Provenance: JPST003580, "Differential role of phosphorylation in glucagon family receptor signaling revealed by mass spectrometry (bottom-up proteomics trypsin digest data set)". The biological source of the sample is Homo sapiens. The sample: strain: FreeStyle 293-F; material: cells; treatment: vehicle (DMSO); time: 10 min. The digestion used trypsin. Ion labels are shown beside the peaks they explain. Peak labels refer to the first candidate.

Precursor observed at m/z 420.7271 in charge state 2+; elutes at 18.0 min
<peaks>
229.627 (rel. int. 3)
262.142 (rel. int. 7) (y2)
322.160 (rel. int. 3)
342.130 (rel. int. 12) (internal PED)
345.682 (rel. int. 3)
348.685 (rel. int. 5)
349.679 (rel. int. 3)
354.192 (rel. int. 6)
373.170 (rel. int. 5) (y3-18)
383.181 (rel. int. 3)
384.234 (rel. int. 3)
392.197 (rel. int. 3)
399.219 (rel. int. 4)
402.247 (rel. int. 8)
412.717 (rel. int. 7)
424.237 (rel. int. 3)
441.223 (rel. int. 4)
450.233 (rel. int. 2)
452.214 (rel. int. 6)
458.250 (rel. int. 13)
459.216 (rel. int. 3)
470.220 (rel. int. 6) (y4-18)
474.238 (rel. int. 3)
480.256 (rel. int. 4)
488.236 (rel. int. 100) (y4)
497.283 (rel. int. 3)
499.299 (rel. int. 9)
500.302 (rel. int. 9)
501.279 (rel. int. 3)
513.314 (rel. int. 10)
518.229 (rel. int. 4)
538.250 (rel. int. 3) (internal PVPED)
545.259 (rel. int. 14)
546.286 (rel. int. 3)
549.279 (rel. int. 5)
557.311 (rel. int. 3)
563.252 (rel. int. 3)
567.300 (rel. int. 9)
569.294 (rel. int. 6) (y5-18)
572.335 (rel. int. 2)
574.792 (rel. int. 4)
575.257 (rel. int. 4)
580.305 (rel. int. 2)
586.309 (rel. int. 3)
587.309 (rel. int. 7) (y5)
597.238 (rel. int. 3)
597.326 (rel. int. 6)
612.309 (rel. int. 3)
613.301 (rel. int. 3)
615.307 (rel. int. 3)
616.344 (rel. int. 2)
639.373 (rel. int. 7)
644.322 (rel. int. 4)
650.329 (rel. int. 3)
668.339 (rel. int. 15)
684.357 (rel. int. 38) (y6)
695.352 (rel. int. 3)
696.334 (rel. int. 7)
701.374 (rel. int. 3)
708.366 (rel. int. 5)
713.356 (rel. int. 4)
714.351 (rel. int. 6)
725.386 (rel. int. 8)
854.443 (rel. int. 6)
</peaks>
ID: [Carbamidomethyl]-VPVPEDK (tentative)